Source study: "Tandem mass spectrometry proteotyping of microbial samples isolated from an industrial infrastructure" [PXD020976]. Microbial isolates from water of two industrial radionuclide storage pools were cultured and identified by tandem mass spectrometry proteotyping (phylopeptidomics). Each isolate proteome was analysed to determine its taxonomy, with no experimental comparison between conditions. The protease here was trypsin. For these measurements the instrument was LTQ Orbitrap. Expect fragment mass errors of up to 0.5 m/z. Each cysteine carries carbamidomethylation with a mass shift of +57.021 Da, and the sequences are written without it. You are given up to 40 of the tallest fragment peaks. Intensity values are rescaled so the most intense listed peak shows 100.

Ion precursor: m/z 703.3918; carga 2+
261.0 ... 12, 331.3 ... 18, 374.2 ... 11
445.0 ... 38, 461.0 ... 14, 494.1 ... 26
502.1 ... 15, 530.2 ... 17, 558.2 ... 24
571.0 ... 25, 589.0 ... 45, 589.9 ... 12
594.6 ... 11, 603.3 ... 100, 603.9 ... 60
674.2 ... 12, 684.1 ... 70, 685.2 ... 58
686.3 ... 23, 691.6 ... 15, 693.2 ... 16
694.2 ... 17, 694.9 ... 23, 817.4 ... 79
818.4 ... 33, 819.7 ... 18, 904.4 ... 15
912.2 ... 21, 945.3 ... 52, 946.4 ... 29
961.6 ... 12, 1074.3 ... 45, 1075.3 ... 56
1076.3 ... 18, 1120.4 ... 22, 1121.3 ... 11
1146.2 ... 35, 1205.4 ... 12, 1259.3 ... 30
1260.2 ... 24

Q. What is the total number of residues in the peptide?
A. 12 amino acid residues.

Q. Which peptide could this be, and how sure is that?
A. SLMEQIPIYALK - 0.99

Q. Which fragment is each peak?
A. 461.0 [b4]; 494.1 [y4]; 571.0 [b5-H2O]; 589.0 [b5]; 589.9 [b5 M+1]; 603.3 [y10++]; 684.1 [b6-H2O]; 694.2 [precursor-H2O++]; 817.4 [y7]; 818.4 [y7 M+1]; 912.2 [b8]; 945.3 [y8]; 946.4 [y8 M+1]; 1074.3 [y9]; 1075.3 [b9]; 1076.3 [b9 M+1]; 1146.2 [b10]; 1205.4 [y10]; 1259.3 [b11]; 1260.2 [b11 M+1]

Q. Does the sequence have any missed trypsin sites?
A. Zero.

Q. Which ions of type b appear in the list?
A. b4, b5, b8, b9, b10 and b11.

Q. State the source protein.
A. PrkA family serine protein kinase (C0Q88_24890, A0A2A4A9I3, Ralstonia pickettii), residues 125 to 136 (shared; other genes: 1).